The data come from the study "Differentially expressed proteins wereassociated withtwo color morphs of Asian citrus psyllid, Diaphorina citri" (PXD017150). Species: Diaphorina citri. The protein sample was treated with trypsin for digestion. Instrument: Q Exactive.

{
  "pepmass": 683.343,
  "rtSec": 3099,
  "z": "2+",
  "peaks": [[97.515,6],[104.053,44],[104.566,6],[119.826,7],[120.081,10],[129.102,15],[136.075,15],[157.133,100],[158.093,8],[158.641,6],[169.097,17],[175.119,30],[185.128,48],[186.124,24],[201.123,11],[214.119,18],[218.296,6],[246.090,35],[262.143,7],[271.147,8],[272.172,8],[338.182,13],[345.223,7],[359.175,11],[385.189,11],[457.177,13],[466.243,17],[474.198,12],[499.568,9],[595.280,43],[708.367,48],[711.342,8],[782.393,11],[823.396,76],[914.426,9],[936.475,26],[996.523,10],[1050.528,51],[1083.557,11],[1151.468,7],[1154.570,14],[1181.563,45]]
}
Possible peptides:
1. AIMNLDIEQYR (firm)
PTMs: none
Explained intensity: 71%
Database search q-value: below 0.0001
Protein: Glycerol-3-phosphate dehydrogenase (LOC103507480, A0A3Q0IP96)
Protein positions: 124-134
Order not shown by the fragments: A1-I2
Peak identities: y(1) (175.119), y(2) (338.182), y(3) (466.243), y(4) (595.280), y(5) (708.367), y(6) (823.396), y(7) (936.475), y(8) (1050.528), y(9) (1181.563), b(2) (185.128), y(1)-17 (158.093), a(2) (157.133), MN internal (246.090), IMN internal (359.175), MNLD internal (474.198), immonium M (104.053), immonium Y (136.075)